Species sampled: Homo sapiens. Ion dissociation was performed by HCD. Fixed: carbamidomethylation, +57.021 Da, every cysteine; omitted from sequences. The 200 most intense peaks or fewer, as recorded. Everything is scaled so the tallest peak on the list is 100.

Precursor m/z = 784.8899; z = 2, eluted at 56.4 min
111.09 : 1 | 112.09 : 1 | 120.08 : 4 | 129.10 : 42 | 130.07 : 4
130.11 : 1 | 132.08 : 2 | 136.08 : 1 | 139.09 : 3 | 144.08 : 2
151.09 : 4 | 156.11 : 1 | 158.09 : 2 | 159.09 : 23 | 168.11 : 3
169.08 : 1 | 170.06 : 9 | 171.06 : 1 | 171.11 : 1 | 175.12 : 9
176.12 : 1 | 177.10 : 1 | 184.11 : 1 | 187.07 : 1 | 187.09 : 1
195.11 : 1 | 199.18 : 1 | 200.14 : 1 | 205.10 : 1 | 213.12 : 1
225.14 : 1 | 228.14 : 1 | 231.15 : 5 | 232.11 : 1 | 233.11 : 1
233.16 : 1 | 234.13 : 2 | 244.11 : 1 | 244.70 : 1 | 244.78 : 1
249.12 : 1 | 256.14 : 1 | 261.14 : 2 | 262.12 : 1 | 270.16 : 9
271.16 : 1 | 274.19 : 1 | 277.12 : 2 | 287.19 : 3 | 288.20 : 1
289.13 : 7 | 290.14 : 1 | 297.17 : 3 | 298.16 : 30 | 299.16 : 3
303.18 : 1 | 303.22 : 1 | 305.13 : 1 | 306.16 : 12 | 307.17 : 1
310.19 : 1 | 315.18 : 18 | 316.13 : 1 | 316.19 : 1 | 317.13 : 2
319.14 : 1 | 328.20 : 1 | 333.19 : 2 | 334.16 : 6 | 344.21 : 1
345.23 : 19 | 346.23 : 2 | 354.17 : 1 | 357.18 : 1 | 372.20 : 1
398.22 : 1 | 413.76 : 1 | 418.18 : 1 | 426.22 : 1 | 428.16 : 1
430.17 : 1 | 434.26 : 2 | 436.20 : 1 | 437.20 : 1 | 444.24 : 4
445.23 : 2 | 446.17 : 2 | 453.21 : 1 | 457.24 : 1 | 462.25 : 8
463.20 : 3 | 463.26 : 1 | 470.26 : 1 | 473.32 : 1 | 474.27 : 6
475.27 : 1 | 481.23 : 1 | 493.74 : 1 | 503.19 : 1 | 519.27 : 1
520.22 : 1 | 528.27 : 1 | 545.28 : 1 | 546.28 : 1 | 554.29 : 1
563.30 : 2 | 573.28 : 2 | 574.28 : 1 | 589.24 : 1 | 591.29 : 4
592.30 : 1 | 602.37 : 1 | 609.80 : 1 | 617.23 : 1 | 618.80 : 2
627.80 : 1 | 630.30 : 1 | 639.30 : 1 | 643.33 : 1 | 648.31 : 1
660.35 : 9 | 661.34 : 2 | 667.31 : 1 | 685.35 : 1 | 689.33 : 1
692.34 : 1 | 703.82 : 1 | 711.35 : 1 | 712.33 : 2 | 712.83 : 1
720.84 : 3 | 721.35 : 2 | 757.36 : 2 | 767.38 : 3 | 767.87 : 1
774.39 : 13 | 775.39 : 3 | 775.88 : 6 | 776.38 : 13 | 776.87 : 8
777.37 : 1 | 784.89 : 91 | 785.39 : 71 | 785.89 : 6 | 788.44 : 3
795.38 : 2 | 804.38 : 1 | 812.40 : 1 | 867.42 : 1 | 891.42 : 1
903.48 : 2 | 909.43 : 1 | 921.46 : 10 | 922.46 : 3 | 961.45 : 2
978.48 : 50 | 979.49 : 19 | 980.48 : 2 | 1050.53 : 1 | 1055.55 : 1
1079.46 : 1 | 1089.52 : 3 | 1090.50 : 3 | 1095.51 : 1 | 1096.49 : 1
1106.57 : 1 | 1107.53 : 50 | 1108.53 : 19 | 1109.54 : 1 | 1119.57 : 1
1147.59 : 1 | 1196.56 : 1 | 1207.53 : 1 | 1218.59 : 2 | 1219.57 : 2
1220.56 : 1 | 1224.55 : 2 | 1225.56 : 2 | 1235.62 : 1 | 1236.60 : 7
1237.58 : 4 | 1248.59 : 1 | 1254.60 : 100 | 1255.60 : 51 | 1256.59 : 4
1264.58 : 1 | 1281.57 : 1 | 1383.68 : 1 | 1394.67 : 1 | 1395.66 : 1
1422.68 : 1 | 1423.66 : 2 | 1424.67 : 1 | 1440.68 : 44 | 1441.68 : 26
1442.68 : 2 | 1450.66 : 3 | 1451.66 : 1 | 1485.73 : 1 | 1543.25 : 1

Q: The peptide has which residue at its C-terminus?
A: Arginine, written R.

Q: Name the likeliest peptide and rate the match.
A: KWFEGFNWEGLR - very strong

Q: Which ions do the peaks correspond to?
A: [(112.09, "immonium R-NH3"), (120.08, "immonium F"), (158.09, "y(1)-NH3"), (159.09, "immonium W"), (171.11, "internal GL"), (175.12, "y(1)"), (176.12, "y(1) isotope"), (177.10, "internal GF-CO"), (187.07, "internal EG"), (205.10, "internal GF"), (249.12, "internal FE-CO"), (262.12, "internal FN"), (277.12, "internal FE"), (287.19, "a(2)"), (288.20, "y(2)"), (297.17, "b(2)-H2O"), (298.16, "b(2)-NH3"), (299.16, "b(2)-NH3 isotope"), (306.16, "internal WF-CO"), (307.17, "internal WF-CO isotope"), (315.18, "b(2)"), (316.13, "internal WE"), (316.19, "b(2) isotope"), (319.14, "internal GFN"), (328.20, "y(3)-NH3"), (334.16, "internal WF"), (345.23, "y(3)"), (346.23, "y(3) isotope"), (430.17, "internal NWE"), (434.26, "a(3)"), (444.24, "b(3)-H2O"), (445.23, "b(3)-NH3"), (457.24, "y(4)-NH3"), (462.25, "b(3)"), (463.20, "internal WFE"), (463.26, "b(3) isotope"), (474.27, "y(4)"), (475.27, "y(4) isotope"), (481.23, "y(8)-NH3++"), (520.22, "internal WFEG"), (563.30, "a(4)"), (573.28, "b(4)-H2O"), (574.28, "b(4)-H2O isotope"), (591.29, "b(4)"), (618.80, "y(10)-H2O++"), (627.80, "y(10)++"), (630.30, "b(5)-H2O"), (643.33, "y(5)-NH3"), (648.31, "b(5)"), (660.35, "y(5)"), (689.33, "b(11)-NH3++"), (712.33, "y(11)-NH3++"), (712.83, "y(11)-NH3++ isotope"), (720.84, "y(11)++"), (757.36, "y(6)-NH3"), (774.39, "y(6)"), (775.39, "y(6) isotope"), (775.88, "parent-H2O++"), (776.38, "parent-NH3++"), (776.87, "parent-NH3++ isotope"), (777.37, "parent-NH3++ 2nd isotope"), (784.89, "parent++"), (785.39, "parent++ isotope"), (785.89, "parent++ 2nd isotope"), (795.38, "b(6)"), (891.42, "b(7)-H2O"), (909.43, "b(7)"), (921.46, "y(7)"), (922.46, "y(7) isotope"), (961.45, "y(8)-NH3"), (978.48, "y(8)"), (979.49, "y(8) isotope"), (980.48, "y(8) 2nd isotope"), (1089.52, "y(9)-H2O"), (1090.50, "y(9)-NH3"), (1095.51, "b(8)"), (1107.53, "y(9)"), (1108.53, "y(9) isotope"), (1109.54, "y(9) 2nd isotope"), (1196.56, "a(9)"), (1207.53, "b(9)-NH3"), (1224.55, "b(9)"), (1225.56, "b(9) isotope"), (1237.58, "y(10)-NH3"), (1254.60, "y(10)"), (1255.60, "y(10) isotope"), (1256.59, "y(10) 2nd isotope"), (1281.57, "b(10)"), (1394.67, "b(11)"), (1395.66, "b(11) isotope"), (1422.68, "y(11)-H2O"), (1423.66, "y(11)-NH3"), (1424.67, "y(11)-NH3 isotope"), (1440.68, "y(11)"), (1441.68, "y(11) isotope"), (1442.68, "y(11) 2nd isotope")]